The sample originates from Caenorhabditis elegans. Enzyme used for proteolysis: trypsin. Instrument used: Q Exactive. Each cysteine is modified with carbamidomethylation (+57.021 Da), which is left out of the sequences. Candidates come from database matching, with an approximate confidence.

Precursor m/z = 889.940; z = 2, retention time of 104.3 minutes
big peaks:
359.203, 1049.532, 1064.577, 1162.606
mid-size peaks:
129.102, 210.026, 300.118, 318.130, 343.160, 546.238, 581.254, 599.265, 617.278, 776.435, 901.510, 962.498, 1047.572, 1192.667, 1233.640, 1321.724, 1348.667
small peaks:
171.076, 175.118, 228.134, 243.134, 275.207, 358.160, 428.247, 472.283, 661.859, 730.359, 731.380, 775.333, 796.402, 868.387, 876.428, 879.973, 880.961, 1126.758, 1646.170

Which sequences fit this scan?
TSELDAISADMEQIKK (90%)

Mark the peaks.
129.102 y_1-H2O
171.076 b_2-H2O
243.134 internal EL
275.207 y_2
300.118 b_3-H2O
318.130 b_3
358.160 internal ELD
546.238 b_5
599.265 b_6-H2O
617.278 b_6
730.359 b_7
731.380 y_13++
776.435 y_6
962.498 y_8
1049.532 y_9
1162.606 y_10
1233.640 y_11
1348.667 y_12

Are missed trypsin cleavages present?
Number missed: 1, directly after K15.